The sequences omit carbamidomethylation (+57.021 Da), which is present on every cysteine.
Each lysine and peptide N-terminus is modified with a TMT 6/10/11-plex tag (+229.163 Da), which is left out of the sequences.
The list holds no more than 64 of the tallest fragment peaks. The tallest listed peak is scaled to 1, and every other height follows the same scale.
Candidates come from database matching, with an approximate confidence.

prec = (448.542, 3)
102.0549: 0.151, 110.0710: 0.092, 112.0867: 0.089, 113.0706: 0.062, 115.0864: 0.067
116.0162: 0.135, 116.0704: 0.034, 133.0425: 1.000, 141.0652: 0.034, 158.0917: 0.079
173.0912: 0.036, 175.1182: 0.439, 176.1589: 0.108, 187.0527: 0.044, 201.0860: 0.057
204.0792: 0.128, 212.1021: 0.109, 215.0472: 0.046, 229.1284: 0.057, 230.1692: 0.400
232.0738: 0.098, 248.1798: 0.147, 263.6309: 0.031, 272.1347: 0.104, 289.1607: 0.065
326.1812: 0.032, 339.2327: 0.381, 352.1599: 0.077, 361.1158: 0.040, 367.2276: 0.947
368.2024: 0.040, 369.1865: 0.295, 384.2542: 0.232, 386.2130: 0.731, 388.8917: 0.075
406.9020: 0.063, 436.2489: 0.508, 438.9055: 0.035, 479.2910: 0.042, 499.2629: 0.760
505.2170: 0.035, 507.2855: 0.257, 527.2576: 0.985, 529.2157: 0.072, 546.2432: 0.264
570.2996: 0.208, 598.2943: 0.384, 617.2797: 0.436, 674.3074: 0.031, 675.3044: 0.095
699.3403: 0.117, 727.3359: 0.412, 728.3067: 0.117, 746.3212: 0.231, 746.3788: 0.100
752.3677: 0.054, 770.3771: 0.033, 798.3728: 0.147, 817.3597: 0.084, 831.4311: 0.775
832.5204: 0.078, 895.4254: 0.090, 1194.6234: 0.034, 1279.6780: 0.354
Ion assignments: Imm-E = 102.0549; Imm-H = 110.0710; Imm-R-NH3 = 112.0867; Imm-C(cam) = 133.0425; y1-NH3 = 158.0917; internal-AE-CO = 173.0912; y1 = 175.1182; internal-AE = 201.0860; internal-CA-CO = 204.0792; internal-PN = 212.1021; tag ion = 230.1692; internal-CA = 232.0738; y2-NH3 = 272.1347; y2 = 289.1607; a1 = 339.2327; internal-CAE = 361.1158; b1 = 367.2276; y3-H2O = 368.2024; y3-NH3 = 369.1865; y3 = 386.2130; a2 = 499.2629; b2 = 527.2576; y4-NH3 = 529.2157; y4 = 546.2432; a3 = 570.2996; b3 = 598.2943; y5 = 617.2797; a4 = 699.3403; b4 = 727.3359; y6-H2O = 728.3067; y6 = 746.3212; a5 = 770.3771; b5 = 798.3728; y7 = 817.3597
Top candidate: HCAEACPNR (0.99)
PTMs: only the fixed ones | Backbone bonds with an ion: 8 of 8 | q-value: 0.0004 | Protein: RING-type E3 ubiquitin transferase (NEMVEDRAFT_v1g178259, A7RI91) | Taxon: Nematostella vectensis

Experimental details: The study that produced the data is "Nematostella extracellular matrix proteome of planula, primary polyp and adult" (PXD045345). This one is from Nematostella vectensis. The sample: material: decellularized mesoglea (extracellular matrix). Digestion of the proteins employed trypsin. Spectra were acquired on Q Exactive.